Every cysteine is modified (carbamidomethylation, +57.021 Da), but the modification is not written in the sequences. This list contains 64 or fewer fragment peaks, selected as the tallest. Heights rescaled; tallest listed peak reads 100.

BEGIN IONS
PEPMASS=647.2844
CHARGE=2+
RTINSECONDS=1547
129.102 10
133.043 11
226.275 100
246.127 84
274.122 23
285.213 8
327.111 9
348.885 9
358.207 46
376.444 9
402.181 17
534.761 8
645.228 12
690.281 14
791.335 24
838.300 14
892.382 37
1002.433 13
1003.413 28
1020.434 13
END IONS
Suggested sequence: CLQTTGCDPNK 0.99
Elemental formula: C50H84N16O20S2
Calculated mass: 1292.5489 Da
Matched intensity: 66%
Protein: amidophosphoribosyltransferase (CHLRE_05g234638v5, A0A2K3DSL4)
Residues: 230-240
Protein's organism: Chlamydomonas reinhardtii
Neutral mass: 1292.554 Da
Peak annotations: y1-H2O at 129.102, a1 at 133.043, a2 at 246.127, b2 at 274.122, y3 at 358.207, b3 at 402.181, y6 at 690.281, y7 at 791.335, y8 at 892.382, y9-H2O at 1002.433, y9-NH3 at 1003.413, y9 at 1020.434

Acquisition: The study covers Synechocystis sp. PCC 6803 and Chlamydomonas reinhardtii. Digested with trypsin. Precursor fragmentation: HCD.